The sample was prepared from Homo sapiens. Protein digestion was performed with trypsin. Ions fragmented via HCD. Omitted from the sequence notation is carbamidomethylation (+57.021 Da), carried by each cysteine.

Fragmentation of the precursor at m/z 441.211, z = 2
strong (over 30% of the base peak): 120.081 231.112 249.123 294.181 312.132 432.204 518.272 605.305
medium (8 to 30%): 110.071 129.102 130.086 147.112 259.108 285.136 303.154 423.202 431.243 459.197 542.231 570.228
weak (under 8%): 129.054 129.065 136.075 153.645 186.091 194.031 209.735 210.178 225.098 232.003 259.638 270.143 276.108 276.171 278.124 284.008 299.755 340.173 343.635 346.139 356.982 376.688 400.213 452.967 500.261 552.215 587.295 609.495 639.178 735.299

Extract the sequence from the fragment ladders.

A neutral mass of 880.407 Da follows from the precursor at m/z 441.211 with charge 2+.

With water plus a proton (19.018) as the starting point, the y ladder from the C-terminus reads:
y1 147.112: +128.094 = K
y2 294.181: +147.069 = F
y3 431.243: +137.062 = H
y4 518.272: +87.029 = S
y5 605.305: +87.033 = S
Interval from the last y ion to the full peptide (MH+): 276.11 = a gap (could be E + F, in either order)

Combined: [gap 276.11]SSHFK. These steps give only the mass of each gap.

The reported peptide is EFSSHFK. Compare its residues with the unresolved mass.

EF accounts for the 276.11 gap (calc. 276.111).
Its calculated mass is 880.408 Da, and the precursor gives 880.407.

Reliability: 0.99
What each peak is:
| m/z | ion |
|---|---|
| 432.204 | precursor-H2O++ |
| 605.305 | y5 |
| 249.123 | a2 |
| 120.081 | imm(F) |
| 294.181 | y2 |
| 518.272 | y4 |
| 312.132 | int(SSH) |
| 431.243 | y3 |
| 303.154 | y5++ |
| 129.102 | y1-H2O |
| 110.071 | imm(H) |
| 147.112 | y1 |
| 459.197 | int(FSSH) |
| 259.108 | b2-H2O |
| 285.136 | int(HF) |
| 130.086 | y1-NH3 |
| 570.228 | b5-H2O |
| 587.295 | y5-H2O |
| 735.299 | b6 |
| 276.171 | y2-H2O |
| 376.688 | y6++ |
| 225.098 | int(SH) |
| 259.638 | y4++ |
| 346.139 | b3-H2O |
| 500.261 | y4-H2O |